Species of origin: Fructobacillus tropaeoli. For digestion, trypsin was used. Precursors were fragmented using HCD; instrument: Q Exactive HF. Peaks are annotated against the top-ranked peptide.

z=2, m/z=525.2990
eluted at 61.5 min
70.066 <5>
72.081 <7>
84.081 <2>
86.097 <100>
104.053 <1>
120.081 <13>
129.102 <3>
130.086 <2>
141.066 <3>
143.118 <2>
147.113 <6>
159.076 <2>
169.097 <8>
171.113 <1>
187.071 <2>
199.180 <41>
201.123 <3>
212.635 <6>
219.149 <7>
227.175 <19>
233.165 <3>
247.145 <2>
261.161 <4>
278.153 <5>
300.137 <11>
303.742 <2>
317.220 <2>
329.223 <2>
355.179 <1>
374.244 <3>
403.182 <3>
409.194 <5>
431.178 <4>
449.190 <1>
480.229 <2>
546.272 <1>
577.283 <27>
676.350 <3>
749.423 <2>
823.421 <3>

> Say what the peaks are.
ion	m/z
y1 +K	147.113
y2 +M	278.153
y3 +M	409.194
y4 +A	480.229
y5 +P	577.283
y6 +V	676.350
y7 +F	823.421
b2 +LL	227.175
b3 +F	374.244
y1-H2O	129.102
y1-NH3	130.086
a2	199.180
int PA	169.097
int FV-CO	219.149
int LF-CO	233.165
int FV	247.145
int LF	261.161
int PAM	300.137
int PAMM	431.178
imm(P)	70.066
imm(V)	72.081
imm(K-NH3)	84.081
imm(L/I)	86.097
imm(M)	104.053
imm(F)	120.081

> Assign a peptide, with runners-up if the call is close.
{"LLFVPAMMK": "99%"}

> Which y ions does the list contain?
y1, y2, y3, y4, y5, y6 and y7.